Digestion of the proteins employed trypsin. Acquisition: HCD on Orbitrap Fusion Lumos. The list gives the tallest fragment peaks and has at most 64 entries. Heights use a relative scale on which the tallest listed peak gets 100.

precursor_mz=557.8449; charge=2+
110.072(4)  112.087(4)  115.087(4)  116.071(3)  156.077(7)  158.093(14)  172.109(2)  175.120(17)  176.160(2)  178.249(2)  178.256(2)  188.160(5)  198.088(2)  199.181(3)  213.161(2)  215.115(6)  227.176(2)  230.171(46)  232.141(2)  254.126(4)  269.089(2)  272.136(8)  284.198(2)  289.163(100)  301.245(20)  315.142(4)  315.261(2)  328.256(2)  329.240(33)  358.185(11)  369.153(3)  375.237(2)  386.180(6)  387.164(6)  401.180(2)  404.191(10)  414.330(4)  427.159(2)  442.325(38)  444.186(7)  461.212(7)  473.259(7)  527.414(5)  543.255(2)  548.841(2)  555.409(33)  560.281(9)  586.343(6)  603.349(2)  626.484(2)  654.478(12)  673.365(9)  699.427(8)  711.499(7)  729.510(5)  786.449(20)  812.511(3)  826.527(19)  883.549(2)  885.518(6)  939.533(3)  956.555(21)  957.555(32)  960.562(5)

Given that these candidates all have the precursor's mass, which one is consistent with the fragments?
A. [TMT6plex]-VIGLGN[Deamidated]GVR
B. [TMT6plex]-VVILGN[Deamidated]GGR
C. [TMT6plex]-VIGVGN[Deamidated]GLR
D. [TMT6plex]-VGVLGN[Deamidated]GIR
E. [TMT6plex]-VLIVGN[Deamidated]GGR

The peptide is [TMT6plex]-VLIVGN[Deamidated]GGR (E). A count of matched b and y ions gives 5 for A, 11 for B, 5 for C, 3 for D and 15 for E.

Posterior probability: 0.99
Assignments:
y1 175.120
y2 232.141
y3 289.163
y4 404.191
y5 461.212
y6 560.281
y7 673.365
y8 786.449
b1 329.240
b2 442.325
b3 555.409
b4 654.478
b5 711.499
b6 826.527
b7 883.549
y1-NH3 158.093
y2-NH3 215.115
y3-NH3 272.136
y4-H2O 386.180
y4-NH3 387.164
y5-NH3 444.186
y6-NH3 543.255
a1 301.245
a2 414.330
a3 527.414
a4 626.484
parent-H2O++ 548.841
internal-LI-CO 199.181
internal-IV 213.161
internal-LI 227.176
imm R-NH3 112.087
intact tag 230.171